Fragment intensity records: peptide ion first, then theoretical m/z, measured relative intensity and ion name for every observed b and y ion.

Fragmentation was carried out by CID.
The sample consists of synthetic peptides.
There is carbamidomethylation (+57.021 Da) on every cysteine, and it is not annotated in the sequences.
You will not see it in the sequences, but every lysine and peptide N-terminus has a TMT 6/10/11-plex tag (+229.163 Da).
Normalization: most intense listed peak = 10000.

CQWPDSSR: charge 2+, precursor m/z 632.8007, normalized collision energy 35
262.151[100] y2+
349.183[6001] y3+
390.201[900] b1+
464.210[200] y4+
518.259[1899] b2+
561.263[1400] y5+
704.339[4199] b3+
747.342[1000] y6+
875.401[700] y7+
916.418[10000] b5+
1003.451[500] b6+
1090.483[600] b7+

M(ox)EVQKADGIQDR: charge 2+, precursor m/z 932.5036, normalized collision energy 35
506.248[100] b2+
588.310[10000] y5+
638.852[300] b7++
679.883[500] y10++
703.337[400] y6+
744.404[300] y11++
774.374[400] y7+
845.448[1300] b11++
1090.633[200] b5+
1131.632[200] y8+
1161.670[200] b6+
1259.691[300] y9+
1276.697[4800] b7+
1358.759[300] y10+
1446.803[100] b9+
1487.802[100] y11+
1689.888[1100] b11+

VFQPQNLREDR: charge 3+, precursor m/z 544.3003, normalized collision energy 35
175.119[1400] y1+
288.148[100] y4++
290.146[2200] y2+
329.239[600] b1+
344.690[100] y5++
401.712[200] y6++
419.188[200] y3+
476.307[900] b2+
514.268[500] y8++
604.366[2200] b3+
606.856[900] b8++
651.831[1100] y10++
671.377[6699] b9++
701.418[500] b4+
728.891[10000] b10++
829.477[200] b5+
943.520[100] b6+